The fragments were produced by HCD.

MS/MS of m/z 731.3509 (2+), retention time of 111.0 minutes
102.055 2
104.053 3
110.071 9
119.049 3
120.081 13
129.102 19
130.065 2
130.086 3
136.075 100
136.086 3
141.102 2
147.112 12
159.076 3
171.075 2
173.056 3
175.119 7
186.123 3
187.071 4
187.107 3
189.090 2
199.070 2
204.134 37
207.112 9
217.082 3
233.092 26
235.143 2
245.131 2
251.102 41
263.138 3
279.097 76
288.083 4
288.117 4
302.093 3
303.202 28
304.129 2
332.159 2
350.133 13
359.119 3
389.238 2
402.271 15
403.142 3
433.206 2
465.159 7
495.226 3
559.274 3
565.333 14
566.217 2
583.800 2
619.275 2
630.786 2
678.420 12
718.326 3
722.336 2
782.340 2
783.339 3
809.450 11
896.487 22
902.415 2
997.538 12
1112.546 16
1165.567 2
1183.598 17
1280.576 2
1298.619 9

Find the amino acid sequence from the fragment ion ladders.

Given a precursor m/z of 731.3509 and a charge of 2+, the neutral mass equals 1460.687 Da.

y series, read from the C-terminus, starting from water plus a proton (19.018):
y1 147.112: +128.094 = K
y2 204.134: +57.022 = G
y3 303.202: +99.068 = V
y4 402.271: +99.069 = V
y5 565.333: +163.062 = Y
y6 678.420: +113.087 = L/I
y7 809.450: +131.030 = M
y8 896.487: +87.037 = S
y9 997.538: +101.051 = T
y 1183.598: +186.060 = a gap (could be W, or A + D, or E + G, in either order)
y 1298.619: +115.021 = D
Subtracting the last y ion from MH+: 163.08 = Y

b ions read from the N-terminal end; the starting point is a proton (1.007):
b2 279.097: +278.090 = a gap (could be D + Y, or F + M, or M + M(+15.99), in either order)
b3 350.133: +71.036 = A
b4 465.159: +115.026 = D

Peptide: YDADTSMLYVVGK | calculated mass: 1460.686 Da. The mass differences alone cannot distinguish L from I.

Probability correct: 99%
Fragment ions:
y1 +K 147.11
y2 +G 204.13
y3 +V 303.20
y4 +V 402.27
y5 +Y 565.33
y6 +L 678.42
y7 +M 809.45
y8 +S 896.49
y9 +T 997.54
y11 +AD 1183.60
y12 +D 1298.62
b2 +YD 279.10
b3 +A 350.13
b4 +D 465.16
y1-H2O 129.10
y1-NH3 130.09
y2-H2O 186.12
y2-NH3 187.11
a2 251.10
precursor-H2O^2 722.34
internal DA-CO 159.08
internal DA 187.07
internal DT-H2O 199.07
internal DT 217.08
internal YV-CO 235.14
internal ML 245.13
internal YV 263.14
internal ADT 288.12
internal DADT 403.14
internal SMLY 495.23
imm. M 104.05
imm. Y 136.08